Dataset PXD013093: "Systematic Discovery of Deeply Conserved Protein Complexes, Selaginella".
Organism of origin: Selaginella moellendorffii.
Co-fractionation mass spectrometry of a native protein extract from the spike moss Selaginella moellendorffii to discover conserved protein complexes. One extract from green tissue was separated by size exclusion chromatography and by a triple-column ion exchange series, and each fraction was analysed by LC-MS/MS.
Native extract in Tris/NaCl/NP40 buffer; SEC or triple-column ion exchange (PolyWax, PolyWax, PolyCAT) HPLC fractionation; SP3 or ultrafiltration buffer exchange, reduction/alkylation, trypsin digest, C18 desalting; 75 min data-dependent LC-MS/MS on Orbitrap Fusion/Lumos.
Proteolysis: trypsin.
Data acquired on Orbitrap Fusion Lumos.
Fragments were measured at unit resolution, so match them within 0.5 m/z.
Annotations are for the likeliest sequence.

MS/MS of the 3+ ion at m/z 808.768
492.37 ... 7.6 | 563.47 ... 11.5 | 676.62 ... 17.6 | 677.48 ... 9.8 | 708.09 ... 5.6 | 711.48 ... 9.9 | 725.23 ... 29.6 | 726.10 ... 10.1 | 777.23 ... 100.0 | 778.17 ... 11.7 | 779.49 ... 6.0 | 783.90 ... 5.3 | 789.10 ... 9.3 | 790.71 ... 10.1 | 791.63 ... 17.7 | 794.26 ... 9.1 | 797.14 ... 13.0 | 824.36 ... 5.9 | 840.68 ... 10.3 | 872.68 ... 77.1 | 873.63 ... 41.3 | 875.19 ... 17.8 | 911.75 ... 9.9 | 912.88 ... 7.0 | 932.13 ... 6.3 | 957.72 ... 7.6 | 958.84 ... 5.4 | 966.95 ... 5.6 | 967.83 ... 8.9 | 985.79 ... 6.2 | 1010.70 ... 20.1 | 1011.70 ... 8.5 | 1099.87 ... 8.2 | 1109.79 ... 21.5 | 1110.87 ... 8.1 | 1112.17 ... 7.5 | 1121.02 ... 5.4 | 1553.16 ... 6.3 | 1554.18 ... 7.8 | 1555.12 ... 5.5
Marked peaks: b_15^2+ at 777.23 | y_8 at 872.68 | y_8 13C at 873.63 | b_11 at 1109.79 | b_10 at 1010.70 | b_17^2+ at 875.19 | y_6 at 676.62 | y_5 at 563.47 | b_8 at 840.68 | b_7 or b_14-18^2+ at 711.48 | b_9 at 911.75 | y_6 13C at 677.48 | b_10 13C at 1011.70 | y_10 at 1099.87 | b_11 13C at 1110.87 | y_4 at 492.37 | b_9 13C at 912.88 | b_15 at 1553.16 | y_9 at 985.79 | y_13^2+ at 708.09
Proposed peptide: VVGDQVLEAVVSENLPVLATDEK (confidence 50%) / AIGDQILEAVVSENLPVLATDEK (confidence 40%)
Neutral mass: 2423.282 Da